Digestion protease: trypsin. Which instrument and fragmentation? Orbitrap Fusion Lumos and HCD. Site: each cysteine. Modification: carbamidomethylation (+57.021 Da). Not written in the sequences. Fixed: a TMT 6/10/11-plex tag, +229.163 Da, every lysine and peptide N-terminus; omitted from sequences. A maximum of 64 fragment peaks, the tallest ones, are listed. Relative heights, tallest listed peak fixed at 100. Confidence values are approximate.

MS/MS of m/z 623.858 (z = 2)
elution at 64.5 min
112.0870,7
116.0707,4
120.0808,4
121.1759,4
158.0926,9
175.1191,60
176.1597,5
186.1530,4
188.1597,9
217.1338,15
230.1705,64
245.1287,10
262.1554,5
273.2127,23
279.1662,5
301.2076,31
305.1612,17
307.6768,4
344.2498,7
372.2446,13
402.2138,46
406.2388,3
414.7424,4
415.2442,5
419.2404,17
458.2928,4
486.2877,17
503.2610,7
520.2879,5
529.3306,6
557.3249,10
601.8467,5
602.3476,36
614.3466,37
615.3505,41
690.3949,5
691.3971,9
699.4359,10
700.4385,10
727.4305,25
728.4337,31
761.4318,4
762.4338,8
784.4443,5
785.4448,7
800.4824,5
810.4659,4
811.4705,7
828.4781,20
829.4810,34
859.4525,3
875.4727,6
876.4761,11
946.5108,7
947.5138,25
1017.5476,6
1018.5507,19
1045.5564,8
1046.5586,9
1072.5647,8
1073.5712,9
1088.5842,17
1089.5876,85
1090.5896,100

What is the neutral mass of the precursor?
The expression (m/z − 1.00728) × 2 evaluates to 1245.701 Da.

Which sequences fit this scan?
- AANAGLTPFR (99%)

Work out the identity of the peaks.
ion	m/z
immonium R-NH3	112.0870
immonium F	120.0808
y1-NH3	158.0926
y1	175.1191
int. PF-CO	217.1338
intact tag	230.1705
int. PF	245.1287
a1	273.2127
b1	301.2076
y2-NH3	305.1612
a2	344.2498
b2	372.2446
y3-NH3	402.2138
y3	419.2404
a3	458.2928
b3	486.2877
y4-NH3	503.2610
y4	520.2879
a4	529.3306
b4	557.3249
b5	614.3466
prec-NH3 2+	615.3505
y6	690.3949
a6	699.4359
b6	727.4305
y7	761.4318
a7	800.4824
b7-H2O	810.4659
b7	828.4781
y8	875.4727
y9	946.5108